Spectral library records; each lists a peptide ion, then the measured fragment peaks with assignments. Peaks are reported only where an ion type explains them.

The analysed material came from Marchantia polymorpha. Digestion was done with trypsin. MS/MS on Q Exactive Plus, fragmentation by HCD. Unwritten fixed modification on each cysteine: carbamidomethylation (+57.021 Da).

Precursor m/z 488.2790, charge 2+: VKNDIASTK
{"mz": 101.11, "i": 2} "immonium K"
{"mz": 129.10, "i": 100} "y1-H2O"
{"mz": 130.09, "i": 4} "y1-NH3"
{"mz": 147.11, "i": 18} "y1"
{"mz": 211.14, "i": 3} "b2-NH3"
{"mz": 228.17, "i": 13} "b2"
{"mz": 248.16, "i": 4} "y2"
{"mz": 335.19, "i": 6} "y3"
{"mz": 343.16, "i": 4} "internal NDI"
{"mz": 406.23, "i": 7} "y4"
{"mz": 414.19, "i": 3} "internal NDIA"
{"mz": 430.23, "i": 8} "y8-NH3^2"
{"mz": 438.74, "i": 37} "y8^2"
{"mz": 471.26, "i": 6} "internal KNDI"
{"mz": 479.76, "i": 3} "precursor-NH3^2"
{"mz": 519.31, "i": 7} "y5"
{"mz": 634.34, "i": 8} "y6"
{"mz": 748.38, "i": 54} "y7"
{"mz": 876.47, "i": 6} "y8"
Assignment confidence: near certain

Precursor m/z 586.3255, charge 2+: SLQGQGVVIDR
{"mz": 101.07, "i": 51} "immonium Q"
{"mz": 173.13, "i": 96} "a2"
{"mz": 175.12, "i": 35} "y1"
{"mz": 186.09, "i": 9} "internal QG"
{"mz": 201.12, "i": 32} "b2"
{"mz": 290.15, "i": 12} "y2"
{"mz": 329.18, "i": 8} "b3"
{"mz": 386.20, "i": 7} "b4"
{"mz": 403.23, "i": 23} "y3"
{"mz": 477.26, "i": 50} "y9-H2O^2"
{"mz": 502.30, "i": 44} "y4"
{"mz": 601.37, "i": 10} "y5"
{"mz": 658.39, "i": 55} "y6"
{"mz": 786.45, "i": 17} "y7"
{"mz": 843.47, "i": 100} "y8"
{"mz": 954.50, "i": 18} "y9-NH3"
{"mz": 971.53, "i": 34} "y9"
Assignment confidence: near certain

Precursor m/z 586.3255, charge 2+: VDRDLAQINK
{"mz": 101.07, "i": 12} "immonium Q"
{"mz": 129.10, "i": 95} "y1-H2O"
{"mz": 130.09, "i": 30} "y1-NH3"
{"mz": 147.11, "i": 54} "y1"
{"mz": 243.15, "i": 12} "y2-H2O"
{"mz": 244.13, "i": 25} "y2-NH3"
{"mz": 261.16, "i": 68} "y2"
{"mz": 374.24, "i": 20} "y3"
{"mz": 399.71, "i": 20} "b7^2"
{"mz": 479.28, "i": 23} "y8^2"
{"mz": 486.23, "i": 14} "b4"
{"mz": 577.81, "i": 26} "precursor-NH3^2"
{"mz": 599.31, "i": 11} "b5"
{"mz": 670.35, "i": 31} "b6"
{"mz": 798.41, "i": 100} "b7"
{"mz": 883.50, "i": 56} "a8"
{"mz": 911.49, "i": 45} "b8"
{"mz": 1025.54, "i": 28} "b9"
Assignment confidence: near certain

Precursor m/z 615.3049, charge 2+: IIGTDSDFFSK
{"mz": 120.08, "i": 7} "immonium F"
{"mz": 129.10, "i": 4} "y1-H2O"
{"mz": 147.11, "i": 4} "y1"
{"mz": 159.08, "i": 3} "internal GT"
{"mz": 199.18, "i": 100} "a2"
{"mz": 227.17, "i": 22} "b2"
{"mz": 234.14, "i": 7} "y2"
{"mz": 284.20, "i": 4} "b3"
{"mz": 381.21, "i": 11} "y3"
{"mz": 493.22, "i": 6} "y9-H2O^2"
{"mz": 528.28, "i": 11} "y4"
{"mz": 549.76, "i": 5} "y10-H2O^2"
{"mz": 643.31, "i": 3} "y5"
{"mz": 730.34, "i": 9} "y6"
{"mz": 845.37, "i": 10} "y7"
{"mz": 946.41, "i": 7} "y8"
{"mz": 985.43, "i": 11} "y9-H2O"
{"mz": 986.41, "i": 3} "y9-NH3"
{"mz": 1003.43, "i": 86} "y9"
{"mz": 1116.52, "i": 12} "y10"
Assignment confidence: near certain

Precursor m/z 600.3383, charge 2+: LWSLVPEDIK
{"mz": 129.10, "i": 4} "y1-H2O"
{"mz": 147.11, "i": 7} "y1"
{"mz": 159.09, "i": 18} "immonium W"
{"mz": 169.13, "i": 3} "internal VP-CO"
{"mz": 197.13, "i": 8} "internal VP"
{"mz": 201.12, "i": 7} "internal SL"
{"mz": 260.20, "i": 17} "y2"
{"mz": 272.17, "i": 57} "a2"
{"mz": 300.17, "i": 38} "b2"
{"mz": 342.13, "i": 33} "internal PED"
{"mz": 369.19, "i": 12} "b3-H2O"
{"mz": 375.22, "i": 8} "y3"
{"mz": 387.20, "i": 13} "b3"
{"mz": 441.20, "i": 4} "internal VPED"
{"mz": 455.21, "i": 17} "internal PEDI"
{"mz": 482.28, "i": 6} "b4-H2O"
{"mz": 583.31, "i": 6} "y5-H2O"
{"mz": 700.39, "i": 22} "y6"
{"mz": 813.47, "i": 15} "y7"
{"mz": 882.49, "i": 4} "y8-H2O"
{"mz": 900.50, "i": 100} "y8"
{"mz": 1086.57, "i": 4} "y9"
Assignment confidence: near certain